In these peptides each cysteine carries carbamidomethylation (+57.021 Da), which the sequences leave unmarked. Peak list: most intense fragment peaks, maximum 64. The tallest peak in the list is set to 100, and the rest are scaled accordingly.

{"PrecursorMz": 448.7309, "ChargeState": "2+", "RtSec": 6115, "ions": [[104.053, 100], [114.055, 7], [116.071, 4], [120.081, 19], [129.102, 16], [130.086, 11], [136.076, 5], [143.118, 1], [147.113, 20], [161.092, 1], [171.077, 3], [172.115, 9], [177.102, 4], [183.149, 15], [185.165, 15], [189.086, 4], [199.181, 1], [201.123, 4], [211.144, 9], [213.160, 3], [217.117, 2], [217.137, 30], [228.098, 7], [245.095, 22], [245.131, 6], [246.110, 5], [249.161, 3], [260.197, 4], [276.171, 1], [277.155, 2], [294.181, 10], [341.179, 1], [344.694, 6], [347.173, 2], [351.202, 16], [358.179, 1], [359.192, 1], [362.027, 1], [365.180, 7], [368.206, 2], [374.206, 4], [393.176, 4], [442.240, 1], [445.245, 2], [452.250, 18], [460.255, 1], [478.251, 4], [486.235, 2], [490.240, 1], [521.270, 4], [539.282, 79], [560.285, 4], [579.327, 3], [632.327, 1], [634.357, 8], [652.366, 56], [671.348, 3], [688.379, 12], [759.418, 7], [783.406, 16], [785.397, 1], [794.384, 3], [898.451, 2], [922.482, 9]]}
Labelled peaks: y1 +K (147.113), y2 +F (294.181), y3 +G (351.202), y4 +T (452.250), y5 +S (539.282), y6 +L (652.366), y7 +M (783.406), b1 +[+42.0106]-A (114.055), b2 +M (245.095), b3 +L (358.179), y1-H2O (129.102), y1-NH3 (130.086), y2-H2O (276.171), y2-NH3 (277.155), y5-H2O (521.270), y6-H2O (634.357), internal ST-CO (161.092), internal ST-H2O (171.077), internal ST (189.086), internal LS (201.123), internal ML-CO (217.137), internal STG-H2O (228.098), internal ML (245.131), internal STG (246.110), internal LSTG (359.192), internal STGF (393.176), imm(M) (104.053), imm(F) (120.081)
Leading candidate: [+42.0106]-AMLSTGFK - confident
Modifications: acetylation on the N-terminus
Chemical formula: C40H65N9O12S
Precursor mass error: -0.1 ppm
Cleavages seen: 7 of 7
Neutral mass: 895.447 Da
Order not shown by the fragments: none

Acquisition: Biological source: Homo sapiens. Sample details: method: Q Exactive, LC-MS/MS. Protease: trypsin. MS2 fragmentation method: HCD.